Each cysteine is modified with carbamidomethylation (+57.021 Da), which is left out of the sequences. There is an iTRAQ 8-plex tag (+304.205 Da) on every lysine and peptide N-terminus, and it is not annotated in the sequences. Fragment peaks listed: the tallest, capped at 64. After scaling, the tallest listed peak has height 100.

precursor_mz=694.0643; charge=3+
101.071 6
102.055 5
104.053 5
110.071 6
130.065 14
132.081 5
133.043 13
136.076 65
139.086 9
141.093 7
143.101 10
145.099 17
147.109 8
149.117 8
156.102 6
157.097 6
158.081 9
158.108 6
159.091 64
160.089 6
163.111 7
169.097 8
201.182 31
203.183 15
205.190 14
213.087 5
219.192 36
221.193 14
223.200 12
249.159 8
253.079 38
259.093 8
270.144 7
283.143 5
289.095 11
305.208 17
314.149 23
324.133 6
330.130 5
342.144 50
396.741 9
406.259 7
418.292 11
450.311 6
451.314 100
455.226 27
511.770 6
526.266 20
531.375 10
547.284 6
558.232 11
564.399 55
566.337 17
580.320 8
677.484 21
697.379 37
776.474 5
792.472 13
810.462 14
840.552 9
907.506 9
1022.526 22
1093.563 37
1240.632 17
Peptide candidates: {"TSSLVDDAFYIIK": "99%"}
Molecular formula: C82[13C]14H154N20[15N]2O28
Theoretical neutral mass: 2079.1713 Da
Error: -0.1 ppm
Cleavages seen: 10 of 12
Protein match: Conserved oligomeric Golgi complex subunit 4 (C7M84_019110, A0A423SFS7)
Location: 427-439
Species: Penaeus vannamei
Measured neutral mass: 2079.171 Da
Stretches of unproven order: L4-V5
Interpreted peaks: y_1 = 451.314, y_2 = 564.399, y_3 = 677.484, y_4 = 840.552, b_1 = 406.259, b_3 = 580.320, b_5 = 792.472, b_6 = 907.506, b_7 = 1022.526, b_8 = 1093.563, b_9 = 1240.632, internal VDD = 330.130, imm. Y = 136.076

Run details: The sample is from Penaeus vannamei. Recorded for this sample: material: hepatopancreas; treatment: white spot syndrome virus infection; time: 12 h post infection. The peptides result from digestion with trypsin. The data come from Q Exactive HF.